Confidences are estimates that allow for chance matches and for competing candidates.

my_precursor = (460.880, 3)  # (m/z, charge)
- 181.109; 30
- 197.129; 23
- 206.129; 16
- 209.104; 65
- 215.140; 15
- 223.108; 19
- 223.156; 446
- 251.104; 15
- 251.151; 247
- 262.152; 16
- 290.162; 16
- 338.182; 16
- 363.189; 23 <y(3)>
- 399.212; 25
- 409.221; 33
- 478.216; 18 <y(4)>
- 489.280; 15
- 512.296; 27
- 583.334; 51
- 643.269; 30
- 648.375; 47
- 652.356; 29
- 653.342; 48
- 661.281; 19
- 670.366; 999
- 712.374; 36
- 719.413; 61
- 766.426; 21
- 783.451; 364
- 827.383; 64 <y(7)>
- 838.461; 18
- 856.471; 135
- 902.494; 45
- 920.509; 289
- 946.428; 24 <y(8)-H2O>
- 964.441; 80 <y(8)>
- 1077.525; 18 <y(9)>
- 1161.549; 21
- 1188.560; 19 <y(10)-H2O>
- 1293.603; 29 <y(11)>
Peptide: SSELHSYVDSEK [high]
Modifications: none
Elemental formula: C58H89N15O24
Explained intensity: 8%
Bonds covered: 6 of 11
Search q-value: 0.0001
Taxon: Saccharomyces cerevisiae
Precursor neutral mass: 1379.618 Da
Residues whose order the peaks leave open: S2-E3, S6-V8, S10-K12

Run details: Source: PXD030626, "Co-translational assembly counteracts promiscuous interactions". Material from Saccharomyces cerevisiae was analysed. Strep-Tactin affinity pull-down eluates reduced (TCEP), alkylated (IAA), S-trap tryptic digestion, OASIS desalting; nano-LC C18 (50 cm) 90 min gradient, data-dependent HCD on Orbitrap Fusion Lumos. Conditions of this sample: material: affinity pull-down eluate. Cleavage enzyme: trypsin. The mass spectrometer was Orbitrap Fusion Lumos. Peaks come from MaxQuant's processed lists, in which most multiply charged fragments are given as 1+.